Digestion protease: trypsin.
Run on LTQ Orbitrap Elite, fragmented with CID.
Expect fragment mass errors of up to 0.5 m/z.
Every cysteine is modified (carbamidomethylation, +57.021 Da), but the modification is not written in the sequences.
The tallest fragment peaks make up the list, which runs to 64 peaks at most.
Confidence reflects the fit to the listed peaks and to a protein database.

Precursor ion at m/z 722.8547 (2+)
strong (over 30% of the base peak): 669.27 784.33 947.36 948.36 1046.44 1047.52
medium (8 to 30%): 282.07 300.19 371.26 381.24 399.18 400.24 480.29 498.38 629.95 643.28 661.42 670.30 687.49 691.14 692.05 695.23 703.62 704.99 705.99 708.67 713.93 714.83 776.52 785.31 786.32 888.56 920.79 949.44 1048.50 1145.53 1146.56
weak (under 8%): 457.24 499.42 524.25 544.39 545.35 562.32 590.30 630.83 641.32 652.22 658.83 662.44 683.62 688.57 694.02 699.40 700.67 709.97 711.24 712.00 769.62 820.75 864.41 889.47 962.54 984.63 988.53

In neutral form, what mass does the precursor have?
That works out to 1443.695 Da: (m/z − 1.00728) × 2.

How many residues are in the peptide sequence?
Number of residues: 12.

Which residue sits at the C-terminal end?
The residue is lysine (K).

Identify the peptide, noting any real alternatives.
VSLVVYDPDYM(ox)K (confidence 99%)

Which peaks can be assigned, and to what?
b3 300.19, a4 371.26, b4-18 381.24, b4 399.18, y3 457.24, b5-18 480.29, b5 498.38, b5 isotope 499.42, y10^2+ 629.95, y5-17 652.22, b6 661.42, b6 isotope 662.44, y5 669.27, y5 isotope 670.30, p-18^2+ 713.93, b7 776.52, y6 784.33, y6 isotope 785.31, y7 947.36, y7 isotope 948.36, b9 988.53, y8 1046.44, y8 isotope 1047.52, y9 1145.53, y9 isotope 1146.56